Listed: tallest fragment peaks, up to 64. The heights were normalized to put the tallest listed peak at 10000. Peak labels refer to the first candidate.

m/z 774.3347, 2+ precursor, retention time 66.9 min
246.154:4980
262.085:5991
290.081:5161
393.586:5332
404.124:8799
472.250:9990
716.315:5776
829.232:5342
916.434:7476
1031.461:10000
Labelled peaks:
246.154,y2
262.085,a2
290.081,b2
404.124,b3
472.250,y4
716.315,y6
916.434,y8
1031.461,y9
Assignment: C(cam)ENLDSLDEPEAR
Probability: 99%
PTMs: carbamidomethylation on C1
Error: -1.4 ppm
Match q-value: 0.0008
Observed mass: 1546.655 Da
Order not fixed by the main ion series: C1-E2, S6-L7, D8-E9, P10-E11, A12-R13

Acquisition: Digestion was done with trypsin. The mass spectrometer used for acquisition was Q Exactive Plus.